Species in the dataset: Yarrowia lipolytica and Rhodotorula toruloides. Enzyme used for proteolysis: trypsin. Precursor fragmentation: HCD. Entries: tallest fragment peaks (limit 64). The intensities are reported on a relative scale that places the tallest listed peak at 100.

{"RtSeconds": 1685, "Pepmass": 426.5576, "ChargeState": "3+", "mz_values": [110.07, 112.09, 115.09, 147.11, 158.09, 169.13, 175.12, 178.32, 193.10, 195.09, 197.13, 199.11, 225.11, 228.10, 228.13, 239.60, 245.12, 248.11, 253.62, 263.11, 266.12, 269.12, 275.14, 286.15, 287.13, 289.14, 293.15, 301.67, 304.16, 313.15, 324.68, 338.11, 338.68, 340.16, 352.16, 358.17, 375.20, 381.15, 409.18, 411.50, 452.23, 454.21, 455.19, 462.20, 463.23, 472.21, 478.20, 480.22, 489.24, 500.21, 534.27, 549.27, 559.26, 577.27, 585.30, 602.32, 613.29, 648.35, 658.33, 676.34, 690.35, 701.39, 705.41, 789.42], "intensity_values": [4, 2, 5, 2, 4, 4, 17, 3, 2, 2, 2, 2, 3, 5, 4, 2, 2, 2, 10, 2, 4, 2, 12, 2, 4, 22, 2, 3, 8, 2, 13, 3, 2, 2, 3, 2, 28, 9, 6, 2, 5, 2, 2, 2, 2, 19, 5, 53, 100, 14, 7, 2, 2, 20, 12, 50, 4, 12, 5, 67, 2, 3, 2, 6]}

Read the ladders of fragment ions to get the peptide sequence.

Precursor m/z 426.5576, charge 3+, neutral mass 1276.651 Da.

y-ion series, C-terminus onward, starting at 19.018 (water plus a proton):
y1 175.12: +156.10 = R
y2 304.16: +129.04 = E
y3 375.20: +71.04 = A
y4 489.24: +114.04 = N
y5 602.32: +113.08 = L/I
y6 701.39: +99.07 = V
From the last y ion to the intact peptide (MH+): 576.27 = an unread stretch

b series, read from the N-terminus, beginning at a proton (1.007):
b? 352.16: +351.15 = an unread stretch
b? 409.18: +57.02 = G
b? 480.22: +71.04 = A
b? 577.27: +97.05 = P
b? 676.34: +99.07 = V
b? 789.42: +113.08 = L/I

Combined: [gap 351.15]GAPVLNAER. These steps give only the mass of each gap. Any L could be I.

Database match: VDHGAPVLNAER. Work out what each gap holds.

- VDH: calculated 351.154, observed 351.15
Its calculated mass is 1276.652 Da, and the precursor gives 1276.651.

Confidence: confident
Labelled peaks:
* 110.07 = immonium H
* 112.09 = immonium R-NH3
* 158.09 = y1-NH3
* 169.13 = int. PV-CO
* 175.12 = y1
* 195.09 = int. HG
* 197.13 = int. PV
* 228.13 = int. LN
* 245.12 = y4²⁺
* 266.12 = int. HGA
* 286.15 = y2-H2O
* 287.13 = y2-NH3
* 289.14 = b6²⁺
* 293.15 = y5-NH3²⁺
* 301.67 = y5²⁺
* 304.16 = y2
* 338.68 = b7²⁺
* 352.16 = b3
* 358.17 = y3-NH3
* 375.20 = y3
* 381.15 = int. DHGA
* 409.18 = b4
* 452.23 = a5
* 472.21 = y4-NH3
* 480.22 = b5
* 489.24 = y4
* 549.27 = a6
* 559.26 = b6-H2O
* 577.27 = b6
* 585.30 = y5-NH3
* 602.32 = y5
* 648.35 = a7
* 658.33 = b7-H2O
* 676.34 = b7
* 701.39 = y6
* 789.42 = b8